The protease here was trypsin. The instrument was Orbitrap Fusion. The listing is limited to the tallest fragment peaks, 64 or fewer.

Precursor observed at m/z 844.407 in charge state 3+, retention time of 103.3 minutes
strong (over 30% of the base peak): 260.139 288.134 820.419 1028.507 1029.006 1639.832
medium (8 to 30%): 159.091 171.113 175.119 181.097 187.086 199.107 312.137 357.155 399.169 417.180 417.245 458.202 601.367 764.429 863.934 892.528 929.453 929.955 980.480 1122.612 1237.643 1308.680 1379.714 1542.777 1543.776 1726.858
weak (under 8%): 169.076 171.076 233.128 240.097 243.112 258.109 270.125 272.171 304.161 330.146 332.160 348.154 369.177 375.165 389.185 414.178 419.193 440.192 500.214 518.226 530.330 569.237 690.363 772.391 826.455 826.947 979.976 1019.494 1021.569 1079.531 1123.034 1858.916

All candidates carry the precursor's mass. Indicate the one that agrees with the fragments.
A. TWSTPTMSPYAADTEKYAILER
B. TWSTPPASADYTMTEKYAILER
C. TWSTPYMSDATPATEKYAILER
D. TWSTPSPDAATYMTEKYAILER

Answer A: TWSTPTMSPYAADTEKYAILER. Ion types: b and y; matched: 23 for A, 13 for B, 13 for C and 13 for D.

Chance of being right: 99%
Peak labels: {"159.09": "immonium W", "171.11": "TP-CO internal", "175.12": "y1", "181.10": "TP-H2O internal", "199.11": "TP internal", "258.11": "AAD internal", "260.14": "a2", "270.13": "b2-H2O", "288.13": "b2", "304.16": "y2", "312.14": "PTM-H2O internal", "330.15": "PTM internal", "332.16": "PYA internal", "348.15": "SPY internal", "357.16": "b3-H2O", "375.17": "b3", "417.18": "PTMS internal", "417.25": "y3", "419.19": "SPYA internal", "458.20": "b4-H2O", "518.23": "PYAAD internal", "530.33": "y4", "601.37": "y5", "690.36": "y12^2+", "764.43": "y6", "820.42": "y14^2+", "863.93": "y15^2+", "892.53": "y7", "929.45": "y16^2+", "929.96": "y16^2+ iso1", "979.98": "y17^2+", "980.48": "y17^2+ iso1", "1019.49": "y18-H2O^2+", "1021.57": "y8", "1028.51": "y18^2+", "1029.01": "y18^2+ iso1", "1122.61": "y9", "1237.64": "y10", "1308.68": "y11", "1379.71": "y12", "1542.78": "y13", "1543.78": "y13 iso1", "1639.83": "y14", "1726.86": "y15"}